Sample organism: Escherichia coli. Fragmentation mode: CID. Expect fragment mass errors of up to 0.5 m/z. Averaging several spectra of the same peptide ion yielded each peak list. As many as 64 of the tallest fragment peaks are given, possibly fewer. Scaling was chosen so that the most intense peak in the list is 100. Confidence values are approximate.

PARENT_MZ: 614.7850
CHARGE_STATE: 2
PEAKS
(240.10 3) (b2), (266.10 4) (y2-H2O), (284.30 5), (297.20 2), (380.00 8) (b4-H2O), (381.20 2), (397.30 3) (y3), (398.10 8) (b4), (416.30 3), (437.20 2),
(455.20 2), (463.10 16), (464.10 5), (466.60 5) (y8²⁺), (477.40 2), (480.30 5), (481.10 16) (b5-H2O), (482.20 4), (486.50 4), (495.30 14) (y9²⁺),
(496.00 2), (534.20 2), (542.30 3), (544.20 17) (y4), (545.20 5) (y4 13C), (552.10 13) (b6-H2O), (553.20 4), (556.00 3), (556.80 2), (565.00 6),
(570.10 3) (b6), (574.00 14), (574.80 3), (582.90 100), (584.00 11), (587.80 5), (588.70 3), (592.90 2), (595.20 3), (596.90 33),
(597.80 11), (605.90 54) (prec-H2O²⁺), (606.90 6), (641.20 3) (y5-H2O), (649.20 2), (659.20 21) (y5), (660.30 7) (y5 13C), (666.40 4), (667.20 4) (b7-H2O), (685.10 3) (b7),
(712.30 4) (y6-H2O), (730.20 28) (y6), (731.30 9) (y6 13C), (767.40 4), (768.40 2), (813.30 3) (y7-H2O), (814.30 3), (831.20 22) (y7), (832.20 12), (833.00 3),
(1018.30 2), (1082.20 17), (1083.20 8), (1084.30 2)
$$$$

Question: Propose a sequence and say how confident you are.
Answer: Q(pyro)QGTTADM(ox)IHK, very strong

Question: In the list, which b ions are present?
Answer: b2, b4, b6 and b7.